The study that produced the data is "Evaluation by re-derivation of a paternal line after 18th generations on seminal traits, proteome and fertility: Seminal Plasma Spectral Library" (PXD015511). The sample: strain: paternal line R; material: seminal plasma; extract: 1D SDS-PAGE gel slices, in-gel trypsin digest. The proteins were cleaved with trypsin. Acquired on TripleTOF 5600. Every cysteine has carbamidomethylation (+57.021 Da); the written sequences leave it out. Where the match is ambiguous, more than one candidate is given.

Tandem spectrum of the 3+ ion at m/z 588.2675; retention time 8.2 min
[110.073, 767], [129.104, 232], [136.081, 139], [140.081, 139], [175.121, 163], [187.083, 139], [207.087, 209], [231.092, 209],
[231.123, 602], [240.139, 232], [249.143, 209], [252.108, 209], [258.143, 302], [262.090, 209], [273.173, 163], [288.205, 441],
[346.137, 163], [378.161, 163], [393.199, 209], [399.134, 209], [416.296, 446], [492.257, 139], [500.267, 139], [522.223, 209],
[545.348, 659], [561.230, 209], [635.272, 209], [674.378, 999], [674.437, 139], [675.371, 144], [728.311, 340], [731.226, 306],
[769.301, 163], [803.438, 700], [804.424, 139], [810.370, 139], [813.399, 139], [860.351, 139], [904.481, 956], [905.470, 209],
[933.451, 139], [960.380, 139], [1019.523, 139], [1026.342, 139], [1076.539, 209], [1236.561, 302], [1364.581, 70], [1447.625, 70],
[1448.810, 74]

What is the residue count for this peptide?
Residue count: 14.

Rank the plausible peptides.
KHNM[+15.9949]CGDTEEEKIR (secure, 99%)

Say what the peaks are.
- 175.121: y1 +R
- 288.205: y2 +I
- 416.296: y3 +K
- 545.348: y4 +E
- 273.173: y4^2+
- 674.378: y5 +E
- 803.438: y6 +E
- 904.481: y7 +T
- 1019.523: y8 +D
- 1076.539: y9 +G
- 1236.561: y10 +C
- 960.380: b8
- 110.073: imm H

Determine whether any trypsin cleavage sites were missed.
2: after K1 and K12.